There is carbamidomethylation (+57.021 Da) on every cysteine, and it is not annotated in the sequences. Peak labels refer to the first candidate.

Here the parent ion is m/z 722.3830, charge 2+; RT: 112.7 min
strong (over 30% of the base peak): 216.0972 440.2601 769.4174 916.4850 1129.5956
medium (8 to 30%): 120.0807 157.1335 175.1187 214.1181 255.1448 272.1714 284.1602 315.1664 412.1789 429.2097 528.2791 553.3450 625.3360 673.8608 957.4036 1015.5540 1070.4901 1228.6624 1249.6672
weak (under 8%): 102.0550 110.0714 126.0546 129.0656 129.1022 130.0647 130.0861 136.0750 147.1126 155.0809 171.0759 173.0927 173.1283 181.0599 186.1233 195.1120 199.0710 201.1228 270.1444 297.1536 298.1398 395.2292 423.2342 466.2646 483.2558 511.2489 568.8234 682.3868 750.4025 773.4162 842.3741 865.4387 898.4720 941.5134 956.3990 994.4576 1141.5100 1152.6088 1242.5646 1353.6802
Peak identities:
* 102.0550 = imm E
* 120.0807 = imm F
* 175.1187 = y1
* 186.1233 = NV-CO internal
* 199.0710 = b2-NH3
* 214.1181 = NV internal
* 216.0972 = b2
* 255.1448 = y2-NH3
* 272.1714 = y2
* 297.1536 = b3-H2O
* 298.1398 = b3-NH3
* 315.1664 = b3
* 412.1789 = b4-NH3
* 423.2342 = y4-NH3
* 429.2097 = b4
* 440.2601 = y4
* 511.2489 = b5-NH3
* 528.2791 = b5
* 553.3450 = y5
* 682.3868 = y6
* 769.4174 = y7
* 898.4720 = y8-H2O
* 916.4850 = y8
* 1015.5540 = y9
* 1129.5956 = y10
* 1228.6624 = y11
Sequences that fit:
1. TNVNVFSELPAPR: 99%
Mods: none
Chemical formula: C64H102N18O20
Calculated mass: 1442.7518 Da
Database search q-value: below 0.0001
From protein: Retinoic acid-induced protein 3 (Gprc5a, Q8BHL4)
Location: 162-174
Organism: Mus musculus
Precursor neutral mass: 1442.751 Da
Residues the ladder does not order: T1-N2, P10-A11

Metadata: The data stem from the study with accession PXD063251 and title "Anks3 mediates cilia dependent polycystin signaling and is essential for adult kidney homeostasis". Sample origin: Mus musculus. The sample: strain: Pkd1 flox/flox; Pax8rtTA; TetOCre; material: primary kidney cell culture; extract: anti-Anks3 immunoprecipitate, 75 kDa gel band. The enzyme used for digestion was trypsin. Which instrument? Q Exactive Plus.